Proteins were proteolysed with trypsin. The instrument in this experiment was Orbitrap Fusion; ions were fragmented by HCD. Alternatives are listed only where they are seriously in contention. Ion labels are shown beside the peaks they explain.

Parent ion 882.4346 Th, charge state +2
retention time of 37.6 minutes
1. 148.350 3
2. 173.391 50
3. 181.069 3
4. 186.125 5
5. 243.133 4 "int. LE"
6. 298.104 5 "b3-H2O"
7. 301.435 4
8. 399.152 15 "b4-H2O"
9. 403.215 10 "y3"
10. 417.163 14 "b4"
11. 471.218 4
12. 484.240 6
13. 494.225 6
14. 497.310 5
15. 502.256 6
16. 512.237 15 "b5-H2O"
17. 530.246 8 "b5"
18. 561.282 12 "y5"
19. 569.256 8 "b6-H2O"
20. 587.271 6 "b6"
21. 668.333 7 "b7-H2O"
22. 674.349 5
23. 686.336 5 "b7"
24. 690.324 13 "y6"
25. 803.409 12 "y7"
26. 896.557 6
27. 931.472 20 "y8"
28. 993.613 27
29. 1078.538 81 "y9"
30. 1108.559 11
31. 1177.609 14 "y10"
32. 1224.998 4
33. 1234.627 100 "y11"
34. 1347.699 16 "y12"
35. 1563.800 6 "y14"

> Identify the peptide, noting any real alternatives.
EADTIGVFQLEGTPMR (very strong, 99%)

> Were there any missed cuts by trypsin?
Missed cleavages: none.

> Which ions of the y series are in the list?
y3, y5, y6, y7, y8, y9, y10, y11, y12 and y14.

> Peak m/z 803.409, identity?
The m/z 803.409 peak is y7, meaning the last 7 residues (LEGTPMR), charge 1+.